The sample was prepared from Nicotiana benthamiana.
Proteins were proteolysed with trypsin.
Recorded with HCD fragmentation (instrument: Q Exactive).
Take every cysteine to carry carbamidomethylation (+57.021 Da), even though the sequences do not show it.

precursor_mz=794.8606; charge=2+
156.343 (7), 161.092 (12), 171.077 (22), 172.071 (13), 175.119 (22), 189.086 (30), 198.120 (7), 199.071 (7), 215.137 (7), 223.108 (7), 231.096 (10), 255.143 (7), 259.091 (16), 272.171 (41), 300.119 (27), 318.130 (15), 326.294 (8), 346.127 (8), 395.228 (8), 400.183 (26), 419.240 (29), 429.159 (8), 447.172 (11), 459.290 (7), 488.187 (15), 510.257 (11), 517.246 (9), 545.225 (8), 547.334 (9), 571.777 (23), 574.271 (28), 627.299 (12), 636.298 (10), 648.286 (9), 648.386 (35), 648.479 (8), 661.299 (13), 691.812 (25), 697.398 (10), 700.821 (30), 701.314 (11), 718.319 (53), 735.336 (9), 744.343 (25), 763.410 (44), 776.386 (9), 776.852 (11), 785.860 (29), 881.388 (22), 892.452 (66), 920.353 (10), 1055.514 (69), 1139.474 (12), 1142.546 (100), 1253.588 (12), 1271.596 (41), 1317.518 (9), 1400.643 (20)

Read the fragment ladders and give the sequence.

At charge 2+, a precursor m/z of 794.8606 gives a neutral mass of 1587.707 Da.

Series: y; read from: C-terminus; start: water plus a proton (19.018):
y1 175.119: +156.101 = R
y2 272.171: +97.052 = P
y3 419.240: +147.069 = F
y4 547.334: +128.094 = K
y5 648.386: +101.052 = T
y6 763.410: +115.024 = D
y7 892.452: +129.042 = E
y8 1055.514: +163.062 = Y
y9 1142.546: +87.032 = S
y10 1271.596: +129.050 = E
y11 1400.643: +129.047 = E
Whole peptide (MH+) minus the last y ion: 188.07 = perhaps G + M, or S + T (order unknown)

b series from the N-terminal end, starting value H+ (1.007):
b2 189.086: +188.079 = perhaps G + M, or S + T (order unknown)
b3 318.130: +129.044 = E
b4 447.172: +129.042 = E

Combined: [gap 188.079]EESYEDTKFPR. These steps give only the mass of each gap.

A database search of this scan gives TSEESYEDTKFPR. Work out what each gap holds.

Gap 188.079 -> TS (188.080)
The whole peptide comes to 1587.705 Da, against 1587.707 measured.

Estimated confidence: 0.99
Ions assigned:
161.092 a(2)
171.077 b(2)-H2O
175.119 y(1)
189.086 b(2)
231.096 internal EE-CO
255.143 y(2)-NH3
259.091 internal EE
272.171 y(2)
300.119 b(3)-H2O
318.130 b(3)
346.127 internal SEE
419.240 y(3)
429.159 b(4)-H2O
447.172 b(4)
547.334 y(4)
571.777 y(9)++
627.299 y(10)-H2O++
636.298 y(10)++
648.386 y(5)
691.812 y(11)-H2O++
700.821 y(11)++
735.336 y(12)-H2O++
744.343 y(12)++
763.410 y(6)
785.860 prec-H2O++
892.452 y(7)
1055.514 y(8)
1142.546 y(9)
1253.588 y(10)-H2O
1271.596 y(10)
1400.643 y(11)